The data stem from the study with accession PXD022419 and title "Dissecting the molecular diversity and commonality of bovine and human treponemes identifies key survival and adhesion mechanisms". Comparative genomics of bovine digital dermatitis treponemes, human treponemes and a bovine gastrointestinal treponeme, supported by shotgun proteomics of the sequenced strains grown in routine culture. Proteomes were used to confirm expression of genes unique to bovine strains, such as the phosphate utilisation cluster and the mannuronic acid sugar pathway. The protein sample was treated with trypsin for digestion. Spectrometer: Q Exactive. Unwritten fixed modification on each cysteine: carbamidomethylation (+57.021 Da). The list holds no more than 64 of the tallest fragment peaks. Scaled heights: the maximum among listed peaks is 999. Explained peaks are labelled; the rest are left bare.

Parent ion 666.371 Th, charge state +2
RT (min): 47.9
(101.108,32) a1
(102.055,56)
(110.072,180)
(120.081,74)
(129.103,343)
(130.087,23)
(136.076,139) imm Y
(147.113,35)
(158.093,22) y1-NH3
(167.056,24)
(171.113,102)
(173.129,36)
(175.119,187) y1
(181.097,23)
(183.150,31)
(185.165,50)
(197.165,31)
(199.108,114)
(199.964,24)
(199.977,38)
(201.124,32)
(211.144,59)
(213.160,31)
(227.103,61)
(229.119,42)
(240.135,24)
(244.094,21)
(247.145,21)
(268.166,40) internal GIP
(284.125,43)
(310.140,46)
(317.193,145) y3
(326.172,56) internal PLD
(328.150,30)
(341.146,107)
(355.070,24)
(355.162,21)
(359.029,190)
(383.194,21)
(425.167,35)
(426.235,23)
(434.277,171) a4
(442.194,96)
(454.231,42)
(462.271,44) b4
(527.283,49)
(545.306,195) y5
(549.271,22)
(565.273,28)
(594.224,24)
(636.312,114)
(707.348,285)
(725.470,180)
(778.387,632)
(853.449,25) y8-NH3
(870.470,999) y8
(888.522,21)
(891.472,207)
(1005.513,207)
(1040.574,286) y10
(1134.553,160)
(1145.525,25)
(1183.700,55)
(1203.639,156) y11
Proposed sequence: KYGIPLDIDAAR
Probability: 0.99
Elemental formula: C60H98N16O18; Theoretical neutral mass: 1330.7245 Da; Intensity explained: 37%; Bonds covered: 6 of 11; From protein: Tryptophanase (tnaA, A0AAE6M6Z0); Position in protein: 207-218; Order not fixed by the main ion series: G3-I4, P5-D7, I8-D9
Further peaks fit a co-eluting peptide: TPENIAAAFQDR, 2+, precursor 666.83. Ions: 199.108 -> b2 | 328.150 -> b3 | 442.194 -> b4 | 565.273 -> y4 | 636.312 -> y5 | 707.348 -> y6 | 778.387 -> y7 | 891.472 -> y8 | 1005.513 -> y9 | 1134.553 -> y10